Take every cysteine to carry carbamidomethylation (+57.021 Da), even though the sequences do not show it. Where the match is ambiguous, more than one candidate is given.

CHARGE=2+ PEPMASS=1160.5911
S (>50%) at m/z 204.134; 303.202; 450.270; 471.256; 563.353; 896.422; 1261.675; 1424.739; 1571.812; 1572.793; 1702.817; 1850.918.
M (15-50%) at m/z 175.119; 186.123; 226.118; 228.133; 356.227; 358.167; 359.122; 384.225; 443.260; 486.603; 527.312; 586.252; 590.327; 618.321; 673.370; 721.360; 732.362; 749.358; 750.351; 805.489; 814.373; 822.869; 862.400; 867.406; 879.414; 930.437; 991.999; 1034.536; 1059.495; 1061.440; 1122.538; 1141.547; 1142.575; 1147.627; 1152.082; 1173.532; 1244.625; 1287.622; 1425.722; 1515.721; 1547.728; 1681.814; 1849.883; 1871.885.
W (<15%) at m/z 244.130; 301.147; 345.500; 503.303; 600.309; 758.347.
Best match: DKGGIFMFYNINDELLFVGK - 0.99
Modifications: none; Molecular formula: C109H162N24O30S; Monoisotopic mass: 2319.1609 Da; Precursor mass error: +2.9 ppm; Matched intensity: 67%; Bond coverage: 16 of 19; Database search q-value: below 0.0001; Order taken from the database: D1-K2, N12-D13, G19-K20
What each peak is: 186.123: y2-H2O, 204.134: y2, 226.118: b2-H2O, 228.133: int NI, 244.130: b2, 301.147: b3, 303.202: y3, 356.227: int KGGI, 358.167: b4, 443.260: a5, 450.270: y4, 471.256: b5, 563.353: y5, 590.327: a6, 600.309: b6-H2O, 618.321: b6, 749.358: b7, 758.347: b13 2+, 805.489: y7, 814.373: b14-NH3 2+, 822.869: b14 2+, 879.414: b15 2+, 896.422: b8, 1034.536: y9, 1059.495: b9, 1147.627: y10, 1152.082: parent-NH3 2+, 1173.532: b10, 1261.675: y11, 1424.739: y12, 1515.721: b13, 1571.812: y13, 1702.817: y14, 1849.883: y15

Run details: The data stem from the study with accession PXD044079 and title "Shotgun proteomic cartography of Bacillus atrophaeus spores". This sample is of Bacillus atrophaeus ATCC 9372 origin. Conditions of this sample: strain: ATCC 9372; material: spores; extract: SDS-PAGE single band, trypsin digest. The protease here was trypsin. MS instrument: Q Exactive HF.